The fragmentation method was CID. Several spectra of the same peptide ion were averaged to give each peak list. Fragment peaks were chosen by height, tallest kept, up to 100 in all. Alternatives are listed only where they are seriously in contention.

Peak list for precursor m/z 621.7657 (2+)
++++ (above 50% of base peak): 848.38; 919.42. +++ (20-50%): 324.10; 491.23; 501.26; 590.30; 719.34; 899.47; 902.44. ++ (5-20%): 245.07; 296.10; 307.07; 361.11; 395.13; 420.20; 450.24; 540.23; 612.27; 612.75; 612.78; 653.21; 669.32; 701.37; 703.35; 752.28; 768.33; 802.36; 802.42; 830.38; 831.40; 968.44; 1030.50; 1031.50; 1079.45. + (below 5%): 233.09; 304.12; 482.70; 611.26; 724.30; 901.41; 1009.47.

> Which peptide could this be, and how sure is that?
YC[Carbamidomethyl]AEEVANMR
ID confidence: 99%

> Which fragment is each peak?
296.10 (a2+) | 324.10 (b2+) | 361.11 (internal-C[Carbamidomethyl]AE) | 395.13 (b3+) | 420.20 (y3+) | 491.23 (y4+) | 540.23 (y9++) | 590.30 (y5+) | 612.75 (parent-H2O++) | 653.21 (b5+) | 719.34 (y6+) | 724.30 (a6+) | 752.28 (b6+) | 830.38 (y7-H2O+) | 848.38 (y7+) | 901.41 (y8-H2O+) | 919.42 (y8+) | 1079.45 (y9+)

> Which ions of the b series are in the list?
b2, b3, b5 and b6.

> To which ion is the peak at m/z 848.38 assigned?
m/z 848.38 is y7+: the last 7 residues (EEVANMR), charge 1+.